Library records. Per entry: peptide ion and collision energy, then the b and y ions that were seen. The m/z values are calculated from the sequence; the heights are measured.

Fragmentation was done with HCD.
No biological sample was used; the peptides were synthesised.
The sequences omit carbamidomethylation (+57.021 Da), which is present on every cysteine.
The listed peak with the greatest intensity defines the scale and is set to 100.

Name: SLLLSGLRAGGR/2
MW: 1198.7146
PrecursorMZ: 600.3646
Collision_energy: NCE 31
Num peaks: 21
175.1190 29 y1+
201.1234 99 b2+
232.1404 2 y2+
289.1619 7 y3+
314.2074 100 b3+
343.7065 8 y7++
360.1990 24 y4+
387.2225 12 y8++
427.2915 13 b4+
443.7645 16 y9++
500.3065 28 y10++
514.3235 8 b5+
516.3001 4 y5+
556.8486 5 y11++
686.4056 9 y7+
773.4377 21 y8+
840.5302 12 b8+
886.5217 12 y9+
911.5673 4 b9+
999.6058 5 y10+
1025.6102 21 b11+

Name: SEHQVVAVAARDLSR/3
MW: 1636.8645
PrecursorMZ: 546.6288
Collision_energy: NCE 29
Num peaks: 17
175.1190 6 y1+
217.0819 5 b2+
354.1408 23 b3+
375.2350 8 y3+
394.7223 2 y7++
444.2565 3 y8++
479.7751 6 y9++
482.1994 16 b4+
529.3093 44 y10++
578.8435 63 y11++
581.2678 6 b5+
632.3256 5 b12++
642.8727 100 y12++
680.3362 3 b6+
711.4022 35 y13++
732.3837 3 b14++
751.3734 3 b7+

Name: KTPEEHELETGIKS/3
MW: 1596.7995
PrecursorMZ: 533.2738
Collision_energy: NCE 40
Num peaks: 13
106.0499 13 y1+
230.1499 27 b2+
234.1448 100 y2+
361.6770 13 b6++
404.2504 7 y4+
426.1983 20 b7++
482.7404 7 b8++
505.2980 13 y5+
547.2617 7 b9++
634.3406 7 y6+
684.8357 27 y12++
747.4247 13 y7+
876.4673 7 y8+

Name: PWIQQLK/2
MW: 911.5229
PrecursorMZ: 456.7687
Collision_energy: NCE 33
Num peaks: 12
147.1128 21 y1+
260.1969 12 y2+
284.1393 68 b2+
388.2554 20 y3+
397.2234 13 b3+
408.2423 1 y6++
516.3140 30 y4+
525.2820 12 b4+
629.3981 100 y5+
653.3406 10 b5+
766.4246 2 b6+
815.4774 80 y6+

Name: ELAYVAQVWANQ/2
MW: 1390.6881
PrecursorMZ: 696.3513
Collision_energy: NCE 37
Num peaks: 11
147.0764 100 y1+
243.1339 55 b2+
261.1194 78 y2+
314.1711 57 b3+
332.1565 11 y3+
477.2344 25 b4+
518.2358 13 y4+
576.3028 23 b5+
647.3399 16 b6+
775.3985 14 b7+
874.4669 10 b8+

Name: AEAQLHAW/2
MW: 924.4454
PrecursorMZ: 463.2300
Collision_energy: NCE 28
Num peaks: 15
201.0870 71 b2+
205.0972 28 y1+
272.1241 7 b3+
276.1343 6 y2+
327.6715 4 y5++
361.1850 1 b7++
363.1901 6 y6++
400.1827 2 b4+
413.1932 25 y3+
427.7114 2 y7++
526.2772 21 y4+
650.3256 5 b6+
654.3358 16 y5+
725.3729 100 y6+
854.4155 11 y7+

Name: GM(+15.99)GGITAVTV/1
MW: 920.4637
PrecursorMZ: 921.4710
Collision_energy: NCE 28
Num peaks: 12
205.0641 8 b2+
219.1339 12 y2+
262.0856 6 b3+
318.2024 8 y3+
319.1071 19 b4+
432.1911 45 b5+
490.2871 13 y5+
533.2388 41 b6+
604.2759 78 b7+
703.3444 100 b8+
717.4141 4 y8+
804.3920 28 b9+

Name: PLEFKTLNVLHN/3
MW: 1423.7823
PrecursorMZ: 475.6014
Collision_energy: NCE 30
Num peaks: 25
133.0608 29 y1+
211.1441 59 b2+
270.1197 100 y2+
340.1867 33 b3+
358.7025 8 b6++
383.2037 48 y3+
469.7745 31 y8++
472.2660 8 b8++
482.2722 26 y4+
487.2551 16 b4+
521.8002 17 b9++
543.3087 29 y9++
578.3422 7 b10++
596.3151 59 y5+
607.8300 47 y10++
646.8717 10 b11++
664.3721 82 y11++
709.3992 39 y6+
716.3978 10 b6+
810.4468 51 y7+
938.5418 11 y8+
943.5247 8 b8+
1042.5931 10 b9+
1085.6102 12 y9+
1155.6772 7 b10+

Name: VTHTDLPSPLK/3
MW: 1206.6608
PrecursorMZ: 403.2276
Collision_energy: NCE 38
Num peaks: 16
147.1128 57 y1+
179.1284 4 y3++
201.1234 5 b2+
220.1186 1 b4++
260.1969 37 y2+
271.1708 11 y5++
277.6321 8 b5++
338.1823 25 b3+
357.2496 100 y3+
439.2299 12 b4+
444.2816 52 y4+
541.3344 27 y5+
554.2569 60 b5+
654.4185 3 y6+
667.3409 11 b6+
870.4931 4 y8+

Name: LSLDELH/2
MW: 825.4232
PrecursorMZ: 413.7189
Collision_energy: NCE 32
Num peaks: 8
156.0768 100 y1+
201.1234 20 b2+
269.1608 26 y2+
398.2034 10 y3+
513.2303 27 y4+
558.2770 3 b5+
626.3144 22 y5+
713.3464 34 y6+

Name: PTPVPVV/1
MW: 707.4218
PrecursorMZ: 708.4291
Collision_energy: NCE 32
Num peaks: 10
199.1077 25 b2+
217.1547 3 y2+
296.1605 15 b3+
314.2074 100 y3+
395.2289 44 b4+
413.2758 3 y4+
492.2816 3 b5+
510.3286 16 y5+
591.3501 3 b6+
611.3763 4 y6+

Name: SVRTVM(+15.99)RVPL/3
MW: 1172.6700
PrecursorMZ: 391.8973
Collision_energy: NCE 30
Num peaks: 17
132.1019 2 y1+
172.1080 1 b3++
187.1077 6 b2+
222.6319 1 b4++
229.1547 33 y2+
316.1834 2 y5++
328.2231 1 y3+
343.2088 4 b3+
423.7343 100 b7++
444.2565 10 b4+
473.2686 37 b8++
484.3242 8 y4+
494.2920 43 y8++
543.3250 5 b5+
543.8262 16 y9++
631.3596 14 y5+
690.3604 2 b6+